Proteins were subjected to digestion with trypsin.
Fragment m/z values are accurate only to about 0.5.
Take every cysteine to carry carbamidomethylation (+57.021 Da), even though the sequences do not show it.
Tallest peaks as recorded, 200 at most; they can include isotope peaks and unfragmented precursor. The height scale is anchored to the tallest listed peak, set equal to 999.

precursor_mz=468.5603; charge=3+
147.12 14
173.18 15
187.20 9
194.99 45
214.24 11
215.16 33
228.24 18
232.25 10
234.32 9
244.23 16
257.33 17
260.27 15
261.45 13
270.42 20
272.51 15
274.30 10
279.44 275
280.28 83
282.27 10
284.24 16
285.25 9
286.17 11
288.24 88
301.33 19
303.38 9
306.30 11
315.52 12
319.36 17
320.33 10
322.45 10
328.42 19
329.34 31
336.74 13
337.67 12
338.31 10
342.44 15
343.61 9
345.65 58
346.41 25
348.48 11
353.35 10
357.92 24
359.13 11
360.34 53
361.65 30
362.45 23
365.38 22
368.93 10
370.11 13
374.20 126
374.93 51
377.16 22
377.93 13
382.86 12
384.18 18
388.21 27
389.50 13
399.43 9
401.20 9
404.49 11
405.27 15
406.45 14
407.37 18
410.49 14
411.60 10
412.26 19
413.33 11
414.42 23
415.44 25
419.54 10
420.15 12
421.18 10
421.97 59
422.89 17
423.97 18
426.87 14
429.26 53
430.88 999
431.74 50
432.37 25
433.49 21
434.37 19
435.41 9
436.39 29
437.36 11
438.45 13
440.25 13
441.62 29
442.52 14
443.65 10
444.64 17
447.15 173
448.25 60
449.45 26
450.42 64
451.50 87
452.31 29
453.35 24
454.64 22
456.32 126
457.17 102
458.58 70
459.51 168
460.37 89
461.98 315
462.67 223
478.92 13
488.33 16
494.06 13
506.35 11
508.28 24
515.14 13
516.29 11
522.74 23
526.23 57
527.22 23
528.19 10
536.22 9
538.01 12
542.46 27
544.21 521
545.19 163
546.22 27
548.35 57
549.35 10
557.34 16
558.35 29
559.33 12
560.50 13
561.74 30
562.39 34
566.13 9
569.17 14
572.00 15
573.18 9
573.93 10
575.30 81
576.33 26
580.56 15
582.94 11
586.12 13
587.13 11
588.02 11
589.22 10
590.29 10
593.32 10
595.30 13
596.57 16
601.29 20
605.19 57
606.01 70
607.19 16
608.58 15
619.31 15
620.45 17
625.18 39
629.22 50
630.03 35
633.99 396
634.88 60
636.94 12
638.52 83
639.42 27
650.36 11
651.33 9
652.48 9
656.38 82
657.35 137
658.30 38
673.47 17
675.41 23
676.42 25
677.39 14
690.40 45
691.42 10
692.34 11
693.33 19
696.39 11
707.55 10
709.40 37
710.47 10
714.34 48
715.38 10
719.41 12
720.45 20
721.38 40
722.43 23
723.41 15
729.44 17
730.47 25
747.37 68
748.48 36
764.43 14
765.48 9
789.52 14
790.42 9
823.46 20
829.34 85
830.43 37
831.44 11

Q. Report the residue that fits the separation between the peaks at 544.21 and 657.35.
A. The gap is 113.14, which matches leucine or isoleucine (L/I), residue mass 113.08.

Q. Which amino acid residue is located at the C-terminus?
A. Lysine, symbol K.

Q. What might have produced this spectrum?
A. HGSFDIGDQSGRK
Probability: 99%
Also possible: none close

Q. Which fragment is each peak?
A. 194.99 = b2 | 288.24 = y5^2 | 345.65 = y6^2 | 374.20 = y7^2 | 430.88 = y8^2 | 447.15 = y4 | 448.25 = y4 M+1 | 462.67 = precursor-18^3 | 522.74 = b10^2 | 526.23 = b5-18 | 527.22 = b5-18 M+1 | 544.21 = b5 | 545.19 = b5 M+1 | 561.74 = y10^2 | 575.30 = y5 | 576.33 = y5 M+1 | 633.99 = y12^2 | 657.35 = b6 | 658.30 = b6 M+1 | 690.40 = y6 | 691.42 = y6 M+1 | 714.34 = b7 | 715.38 = b7 M+1 | 747.37 = y7 | 748.48 = y7 M+1 | 829.34 = b8 | 830.43 = b8 M+1

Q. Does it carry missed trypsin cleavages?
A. Uncut after R12; total 1.

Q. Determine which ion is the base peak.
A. m/z 430.88 is identified as y8^2, representing the last 8 residues (IGDQSGRK), charge 2+.

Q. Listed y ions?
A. y4, y5, y6, y7, y8, y10 and y12.